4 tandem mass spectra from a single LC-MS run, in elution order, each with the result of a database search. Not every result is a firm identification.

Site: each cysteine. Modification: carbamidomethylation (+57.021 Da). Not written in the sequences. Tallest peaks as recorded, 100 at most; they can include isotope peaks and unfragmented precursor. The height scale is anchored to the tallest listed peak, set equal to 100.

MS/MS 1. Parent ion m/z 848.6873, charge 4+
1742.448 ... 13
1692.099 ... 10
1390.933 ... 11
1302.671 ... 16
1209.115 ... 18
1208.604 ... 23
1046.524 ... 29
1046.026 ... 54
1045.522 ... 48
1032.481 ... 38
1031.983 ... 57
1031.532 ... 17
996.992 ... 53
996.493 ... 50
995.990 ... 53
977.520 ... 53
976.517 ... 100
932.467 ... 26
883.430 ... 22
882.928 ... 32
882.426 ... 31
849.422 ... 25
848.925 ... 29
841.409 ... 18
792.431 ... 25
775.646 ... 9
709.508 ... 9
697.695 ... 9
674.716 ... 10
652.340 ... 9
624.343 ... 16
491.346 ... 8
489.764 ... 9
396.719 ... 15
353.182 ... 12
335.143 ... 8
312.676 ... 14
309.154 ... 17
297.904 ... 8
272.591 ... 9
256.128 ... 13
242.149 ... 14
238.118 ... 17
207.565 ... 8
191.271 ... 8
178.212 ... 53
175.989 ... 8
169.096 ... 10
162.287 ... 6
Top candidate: FDRIDESMVFGRAPAAVQVPASAPSPAPPSAPR
Conf.: 60%
Runners-up: anything else [40%]
Measured neutral mass: 3390.720 Da
Matched peaks: 169.096 [internal AP]; 238.118 [internal PAS-H2O]; 242.149 [internal AAV]; 256.128 [internal PAS]; 312.676 [y(6)(2+)]; 353.182 [internal APSP]; 396.719 [y(8)(2+)]; 624.343 [y(6)]; 792.431 [y(8)]; 882.426 [b(16)(2+)]; 882.928 [b(16)(2+) isotope]; 883.430 [b(16)(2+) 2nd isotope]; 976.517 [y(10)]; 977.520 [y(10) isotope]; 995.990 [b(18)(2+)]; 996.493 [b(18)(2+) isotope]; 996.992 [b(18)(2+) 2nd isotope]; 1045.522 [b(19)(2+)]; 1046.026 [b(19)(2+) isotope]; 1046.524 [b(19)(2+) 2nd isotope]; 1208.604 [b(23)(2+)]; 1209.115 [b(23)(2+) isotope]; 1302.671 [y(14)]

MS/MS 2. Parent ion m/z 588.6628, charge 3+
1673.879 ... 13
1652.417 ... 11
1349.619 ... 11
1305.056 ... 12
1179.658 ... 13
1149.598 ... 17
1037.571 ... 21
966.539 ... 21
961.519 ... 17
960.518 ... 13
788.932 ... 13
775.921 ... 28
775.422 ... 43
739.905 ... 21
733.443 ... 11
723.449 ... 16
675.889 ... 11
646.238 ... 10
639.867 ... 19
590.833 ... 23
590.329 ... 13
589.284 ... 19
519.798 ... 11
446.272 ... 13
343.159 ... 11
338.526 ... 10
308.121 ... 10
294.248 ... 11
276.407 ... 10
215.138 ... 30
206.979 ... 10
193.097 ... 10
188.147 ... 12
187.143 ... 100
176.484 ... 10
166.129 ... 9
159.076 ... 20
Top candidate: TLAEAVAAAGHNLVVTAR
Conf.: 90%
Share of listed intensity explained: 51%
Cleavages seen: 7 of 17
Measured neutral mass: 1762.967 Da
Matched peaks: 187.143 [a(2)]; 188.147 [a(2) isotope]; 215.138 [b(2)]; 446.272 [y(4)]; 590.329 [y(12)(2+)]; 639.867 [y(13)(2+)]; 739.905 [y(15)(2+)]; 775.422 [y(16)(2+)]; 775.921 [y(16)(2+) isotope]; 966.539 [y(9)]; 1037.571 [y(10)]; 1179.658 [y(12)]

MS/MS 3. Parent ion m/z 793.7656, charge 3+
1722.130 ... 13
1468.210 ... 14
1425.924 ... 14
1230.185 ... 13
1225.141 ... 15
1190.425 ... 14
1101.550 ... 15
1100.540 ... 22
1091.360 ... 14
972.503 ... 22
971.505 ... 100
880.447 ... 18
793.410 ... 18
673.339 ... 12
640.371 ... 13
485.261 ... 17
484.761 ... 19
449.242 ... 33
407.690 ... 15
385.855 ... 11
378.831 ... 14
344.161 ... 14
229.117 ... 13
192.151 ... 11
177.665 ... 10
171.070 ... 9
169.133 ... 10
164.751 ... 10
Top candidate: QLAANAGSLAAVIVEPVVQGAGGMR
Conf.: 60%
Runners-up: anything else [40%]
Measured neutral mass: 2378.275 Da
Matched peaks: 880.447 [b(10)-NH3]; 971.505 [y(10)]; 972.503 [y(10) isotope]; 1100.540 [y(11)]; 1101.550 [y(11) isotope]

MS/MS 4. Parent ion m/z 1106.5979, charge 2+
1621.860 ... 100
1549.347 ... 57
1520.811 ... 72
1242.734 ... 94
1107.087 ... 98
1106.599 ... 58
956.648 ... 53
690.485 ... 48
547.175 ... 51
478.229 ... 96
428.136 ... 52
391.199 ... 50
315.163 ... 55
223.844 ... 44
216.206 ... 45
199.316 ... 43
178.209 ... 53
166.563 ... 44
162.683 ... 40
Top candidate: TVNYITYDGGGDLLTALLGKK
Conf.: 90%
Share of listed intensity explained: 41%
Cleavages seen: 6 of 20
Measured neutral mass: 2211.181 Da
Matched peaks: 315.163 [b(3)]; 478.229 [b(4)]; 956.648 [y(9)]; 1242.734 [y(13)]; 1520.811 [y(15)]; 1621.860 [y(16)]

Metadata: Source species: Mycolicibacterium smegmatis. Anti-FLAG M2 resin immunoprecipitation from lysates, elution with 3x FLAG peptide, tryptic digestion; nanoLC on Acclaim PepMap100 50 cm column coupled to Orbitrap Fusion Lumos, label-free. Conditions of this sample: material: cells; genotype: wild type (untagged); time: stationary phase (24 h); medium: Middlebrook 7H9 with 0.2% glycerol and 0.05% Tween 80; extract: anti-FLAG immunoprecipitation eluate. The peptides result from digestion with trypsin. Peptides were fragmented with HCD and the spectra were recorded on Orbitrap Fusion Lumos.